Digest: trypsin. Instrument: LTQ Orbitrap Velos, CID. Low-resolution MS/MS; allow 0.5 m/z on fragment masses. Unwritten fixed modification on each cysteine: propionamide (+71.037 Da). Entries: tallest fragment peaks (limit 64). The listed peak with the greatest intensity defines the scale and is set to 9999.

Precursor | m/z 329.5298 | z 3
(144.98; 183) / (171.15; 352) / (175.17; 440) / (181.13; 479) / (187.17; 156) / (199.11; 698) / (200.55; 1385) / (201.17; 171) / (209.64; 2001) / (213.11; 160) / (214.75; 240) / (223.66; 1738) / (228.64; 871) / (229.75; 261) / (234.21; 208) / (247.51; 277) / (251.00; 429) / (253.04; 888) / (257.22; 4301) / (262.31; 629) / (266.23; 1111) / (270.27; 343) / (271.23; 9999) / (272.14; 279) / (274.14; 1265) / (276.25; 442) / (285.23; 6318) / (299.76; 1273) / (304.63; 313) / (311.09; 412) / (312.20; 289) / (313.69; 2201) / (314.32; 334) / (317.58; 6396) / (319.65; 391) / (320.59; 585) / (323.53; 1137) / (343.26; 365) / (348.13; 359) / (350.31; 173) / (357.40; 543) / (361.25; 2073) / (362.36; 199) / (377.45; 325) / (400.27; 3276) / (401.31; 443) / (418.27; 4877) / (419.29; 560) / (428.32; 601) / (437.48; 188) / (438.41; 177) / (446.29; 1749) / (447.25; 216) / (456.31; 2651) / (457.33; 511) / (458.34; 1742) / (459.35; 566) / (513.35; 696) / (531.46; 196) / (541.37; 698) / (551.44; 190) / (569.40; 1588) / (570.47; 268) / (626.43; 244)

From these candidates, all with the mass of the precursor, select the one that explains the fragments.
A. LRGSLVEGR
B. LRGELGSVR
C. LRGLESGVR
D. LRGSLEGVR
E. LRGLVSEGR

B
Tally of matched b and y ions: 7 for A, 17 for B, 9 for C, 5 for D and 8 for E.

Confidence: 0.99
Peak labels: 175.17 y1, 209.64 y4²⁺, 228.64 b4²⁺, 257.22 y2-NH3 or y5-H2O²⁺, 266.23 y5²⁺, 270.27 b2, 274.14 y2, 285.23 b5²⁺, 313.69 b6²⁺, 323.53 prec-H2O³⁺, 343.26 y3-H2O, 361.25 y3, 362.36 y3 iso1, 418.27 y4, 419.29 y4 iso1, 456.31 b4, 457.33 b4 iso1, 569.40 b5, 570.47 b5 iso1, 626.43 b6